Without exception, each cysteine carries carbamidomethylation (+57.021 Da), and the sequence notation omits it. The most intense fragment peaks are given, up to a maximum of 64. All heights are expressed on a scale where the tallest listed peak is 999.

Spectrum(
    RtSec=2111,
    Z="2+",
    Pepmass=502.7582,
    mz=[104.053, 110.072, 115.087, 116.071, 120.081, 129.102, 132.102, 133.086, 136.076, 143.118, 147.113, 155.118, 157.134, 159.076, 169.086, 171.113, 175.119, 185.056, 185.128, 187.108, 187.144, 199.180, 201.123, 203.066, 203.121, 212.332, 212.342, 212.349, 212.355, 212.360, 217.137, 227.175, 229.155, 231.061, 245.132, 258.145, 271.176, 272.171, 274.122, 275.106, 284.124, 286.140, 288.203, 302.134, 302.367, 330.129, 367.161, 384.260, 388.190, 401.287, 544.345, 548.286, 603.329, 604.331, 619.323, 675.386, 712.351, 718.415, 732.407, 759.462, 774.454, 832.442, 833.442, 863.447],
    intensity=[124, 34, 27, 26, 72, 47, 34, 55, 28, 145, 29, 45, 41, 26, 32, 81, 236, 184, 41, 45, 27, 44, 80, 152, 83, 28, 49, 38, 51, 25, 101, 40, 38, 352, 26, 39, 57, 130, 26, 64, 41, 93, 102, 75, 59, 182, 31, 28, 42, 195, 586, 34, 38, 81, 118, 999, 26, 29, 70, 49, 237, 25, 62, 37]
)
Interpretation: DDVME(+14.02)ILR
Reliability: 90%
Calculated mass: 1003.5008 Da
Error: +1.0 ppm
Cleavages seen: 6 of 7
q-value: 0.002
Order taken from the database: none
Fragment matches: y1+ (175.119), y2+ (288.203), y3+ (401.287), y4+ (544.345), y5+ (675.386), y6+ (774.454), b2+ (231.061), b3+ (330.129), y2-NH3+ (271.176), y3-NH3+ (384.260), a2+ (203.066), a3+ (302.134), int(IL-CO) (199.180), int(IL) (227.175), int(ME(+14.02)) (275.106), int(ME(+14.02)I) (388.190), immonium M (104.053)

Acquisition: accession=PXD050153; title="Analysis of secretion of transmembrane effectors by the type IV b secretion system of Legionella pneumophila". Biological source: Legionella pneumophila. Cleaved with trypsin. Acquisition details: instrument Q Exactive, fragmentation HCD.